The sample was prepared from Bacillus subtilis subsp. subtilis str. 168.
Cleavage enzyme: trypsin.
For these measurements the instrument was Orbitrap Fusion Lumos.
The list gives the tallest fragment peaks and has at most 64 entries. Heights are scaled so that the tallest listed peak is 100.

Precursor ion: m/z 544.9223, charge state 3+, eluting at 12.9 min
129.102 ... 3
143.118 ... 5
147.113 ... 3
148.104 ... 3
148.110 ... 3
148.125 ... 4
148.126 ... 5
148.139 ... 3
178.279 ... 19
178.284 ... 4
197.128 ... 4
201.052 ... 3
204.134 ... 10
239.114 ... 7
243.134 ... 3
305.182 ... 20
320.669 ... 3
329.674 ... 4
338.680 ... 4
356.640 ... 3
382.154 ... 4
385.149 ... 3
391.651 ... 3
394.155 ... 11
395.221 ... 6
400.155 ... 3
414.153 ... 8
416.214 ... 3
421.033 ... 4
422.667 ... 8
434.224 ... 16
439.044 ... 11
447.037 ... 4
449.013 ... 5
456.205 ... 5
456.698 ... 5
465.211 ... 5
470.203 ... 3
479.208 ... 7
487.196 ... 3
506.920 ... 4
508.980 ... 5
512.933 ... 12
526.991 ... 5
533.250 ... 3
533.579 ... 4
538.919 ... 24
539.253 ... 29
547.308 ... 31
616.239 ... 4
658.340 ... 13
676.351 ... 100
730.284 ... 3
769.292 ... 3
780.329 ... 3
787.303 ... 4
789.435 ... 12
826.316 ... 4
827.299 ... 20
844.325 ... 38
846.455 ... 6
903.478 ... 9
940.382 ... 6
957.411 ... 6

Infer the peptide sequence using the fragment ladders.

Given a precursor m/z of 544.9223 and a charge of 3+, the neutral mass equals 1631.745 Da.

Series: y; read from: C-terminus; start: water plus a proton (19.018):
y1 147.113: +128.095 = K
y2 204.134: +57.021 = G
y3 305.182: +101.048 = T
y4 434.224: +129.042 = E
y5 547.308: +113.084 = L/I
y6 676.351: +129.043 = E
y7 789.435: +113.084 = L/I
y8 846.455: +57.020 = G
y9 903.478: +57.023 = G
From the final y ion to the full peptide (MH+): 729.27 = residues not identified by this step

b series from the N-terminal end, starting value H+ (1.007):
b2 239.114: +238.107 = perhaps H + T (order unknown)
b4 487.196: +248.082 = perhaps M(+15.99) + T (order unknown)
b5 616.239: +129.043 = E
b6 730.284: +114.045 = N
b7 787.303: +57.019 = G
b8 844.325: +57.022 = G
b9 957.411: +113.086 = L/I

These singly charged ions give only part of the sequence: [gap 238.107][gap 248.082]ENGGLELETGK. Mass does not tell L from I, so L stands for either.

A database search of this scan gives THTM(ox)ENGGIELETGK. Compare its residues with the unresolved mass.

The gap of 238.107 is TH, calculated 238.107.
The gap of 248.082 is TM(ox), calculated 248.083.
Calculated mass 1631.746 Da; observed 1631.745 Da.

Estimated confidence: very strong
Matched peaks: y1 = 147.113, y2 = 204.134, y3 = 305.182, y4 = 434.224, y5 = 547.308, y6 = 676.351, y6^2+ = 338.680, y7 = 789.435, y7^2+ = 395.221, y8 = 846.455, y9 = 903.478, b2 = 239.114, b4 = 487.196, b5 = 616.239, b6 = 730.284, b7 = 787.303, b7^2+ = 394.155, b8 = 844.325, b8^2+ = 422.667, b9 = 957.411, b9^2+ = 479.208, y1-H2O = 129.102, y4-H2O = 416.214, y6-H2O = 658.340, y6-H2O^2+ = 329.674, b6-H2O^2+ = 356.640, b7-H2O = 769.292, b7-H2O^2+ = 385.149, b8-CH4SO = 780.329, b8-H2O = 826.316, b8-NH3 = 827.299, b8-NH3^2+ = 414.153, b9-NH3 = 940.382, b9-H2O^2+ = 470.203, precursor-H2O^3+ = 538.919, internal IE = 243.134, precursor-H2O^3+ isotope = 539.253